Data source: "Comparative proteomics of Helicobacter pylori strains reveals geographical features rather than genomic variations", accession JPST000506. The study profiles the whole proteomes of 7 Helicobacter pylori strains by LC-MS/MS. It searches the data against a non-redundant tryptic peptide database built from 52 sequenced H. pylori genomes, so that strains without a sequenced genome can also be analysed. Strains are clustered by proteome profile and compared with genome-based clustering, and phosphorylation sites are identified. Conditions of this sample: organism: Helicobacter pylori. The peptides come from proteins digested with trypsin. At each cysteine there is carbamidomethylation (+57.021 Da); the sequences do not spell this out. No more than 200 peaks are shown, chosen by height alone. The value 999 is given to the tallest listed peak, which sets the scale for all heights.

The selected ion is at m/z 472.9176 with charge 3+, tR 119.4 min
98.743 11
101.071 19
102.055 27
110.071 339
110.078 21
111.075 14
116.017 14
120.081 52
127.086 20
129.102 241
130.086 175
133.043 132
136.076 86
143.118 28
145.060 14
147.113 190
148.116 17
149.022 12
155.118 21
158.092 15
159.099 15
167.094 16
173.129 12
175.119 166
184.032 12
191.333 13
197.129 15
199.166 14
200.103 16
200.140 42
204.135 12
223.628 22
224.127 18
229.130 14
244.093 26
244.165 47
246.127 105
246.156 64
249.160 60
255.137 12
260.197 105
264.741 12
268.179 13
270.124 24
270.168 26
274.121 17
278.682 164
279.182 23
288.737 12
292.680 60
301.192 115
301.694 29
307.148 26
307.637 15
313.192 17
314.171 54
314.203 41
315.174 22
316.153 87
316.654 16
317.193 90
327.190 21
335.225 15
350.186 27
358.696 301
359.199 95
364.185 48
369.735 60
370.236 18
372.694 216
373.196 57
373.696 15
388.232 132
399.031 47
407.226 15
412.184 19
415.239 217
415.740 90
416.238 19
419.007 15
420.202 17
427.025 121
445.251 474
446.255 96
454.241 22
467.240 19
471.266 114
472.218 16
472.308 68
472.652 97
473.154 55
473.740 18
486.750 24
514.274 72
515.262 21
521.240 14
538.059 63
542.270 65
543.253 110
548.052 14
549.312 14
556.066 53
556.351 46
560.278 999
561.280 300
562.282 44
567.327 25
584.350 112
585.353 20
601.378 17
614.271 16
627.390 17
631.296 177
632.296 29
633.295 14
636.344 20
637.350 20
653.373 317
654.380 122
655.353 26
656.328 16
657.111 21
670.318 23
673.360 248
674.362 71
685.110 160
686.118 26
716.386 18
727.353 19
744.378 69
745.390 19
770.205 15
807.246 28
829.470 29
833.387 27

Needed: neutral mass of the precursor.
Neutral mass: 1415.731 Da; formula: (m/z − 1.00728) × 3.

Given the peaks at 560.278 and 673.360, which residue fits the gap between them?
Spacing 113.082 -> leucine or isoleucine (L/I), residue mass 113.084.

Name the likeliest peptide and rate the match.
KRGEICIN[+0.9840]GAAAR [0.99]

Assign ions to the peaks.
102.055,imm. E
133.043,imm. C(cam)
158.092,y1-NH3
159.099,y3++
175.119,y1
200.103,internal GAA
229.130,y2-NH3
244.093,internal N[+0.9840]GA
246.127,internal IC-CO
246.156,y2
268.179,b2-NH3
274.121,internal IC
292.680,b5++
317.193,y3
364.185,b6-NH3++
372.694,b6++
373.196,b6++ isotope
373.696,b6++ 2nd isotope
388.232,y4
445.251,y5
446.255,y5 isotope
454.241,b4-NH3
467.240,precursor-NH3+++
471.266,b4
486.750,b8++
515.262,b9++
542.270,b10-NH3++
543.253,y6-NH3
560.278,y6
561.280,y6 isotope
562.282,y6 2nd isotope
567.327,b5-NH3
584.350,b5
585.353,b5 isotope
656.328,y7-NH3
673.360,y7
674.362,y7 isotope
716.386,a6
727.353,b6-NH3
744.378,b6
833.387,y8

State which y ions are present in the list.
y1, y2, y3, y4, y5, y6, y7 and y8.

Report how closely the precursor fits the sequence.
Calculated m/z: 472.9174; error: +0.5 ppm.

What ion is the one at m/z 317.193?
It is y3 at m/z 317.193: the last 3 residues (AAR), charge 1+.